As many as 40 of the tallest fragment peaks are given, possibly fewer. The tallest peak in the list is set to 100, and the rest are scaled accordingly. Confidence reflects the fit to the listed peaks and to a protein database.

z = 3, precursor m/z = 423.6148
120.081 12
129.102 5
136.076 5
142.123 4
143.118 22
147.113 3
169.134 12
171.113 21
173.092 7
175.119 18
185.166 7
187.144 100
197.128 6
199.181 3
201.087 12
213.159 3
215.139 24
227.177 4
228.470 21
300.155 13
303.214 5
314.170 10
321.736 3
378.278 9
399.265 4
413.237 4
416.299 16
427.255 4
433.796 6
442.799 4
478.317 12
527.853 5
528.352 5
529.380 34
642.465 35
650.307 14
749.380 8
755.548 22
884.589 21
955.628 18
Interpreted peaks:
175.12 y1
303.21 y2
416.30 y3
529.38 y4
642.47 y5
321.74 y5++
755.55 y6
378.28 y6++
884.59 y7
442.80 y7++
955.63 y8
478.32 y8++
527.85 y9++
215.14 b2
433.80 y7-H2O++
197.13 b2-H2O
187.14 a2
143.12 int. VA-CO
171.11 int. VA
173.09 int. AE-CO
185.17 int. LV-CO
199.18 int. LL-CO
201.09 int. AE
213.16 int. LV
227.18 int. LL
300.16 int. VAE
314.17 int. AEL
413.24 int. LVAE
427.26 int. AELL
528.35 y9++ iso1
Match: TLVAELLILKR
Certainty: 99%
Alternative assignments: -
Modifications: none
Formula: C59H109N15O15
Monoisotopic mass: 1267.8228 Da
Error: -0.1 ppm
Bonds covered: 9 of 10
Protein match: DNA polymerase theta (POLQ, O75417)
Protein's organism: Homo sapiens

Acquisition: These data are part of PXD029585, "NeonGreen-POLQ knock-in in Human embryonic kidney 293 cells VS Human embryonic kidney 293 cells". The sample was obtained from Homo sapiens. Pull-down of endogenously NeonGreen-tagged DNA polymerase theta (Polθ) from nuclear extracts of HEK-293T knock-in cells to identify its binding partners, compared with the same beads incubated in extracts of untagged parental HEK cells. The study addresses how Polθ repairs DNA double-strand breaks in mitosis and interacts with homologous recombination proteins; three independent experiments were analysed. The sample: strain: HEK-293T; material: nuclear extract; extract: mNeonGreen-Trap immunoprecipitation. Digestion was done with trypsin. MS/MS on Orbitrap Exploris 480, fragmentation by HCD.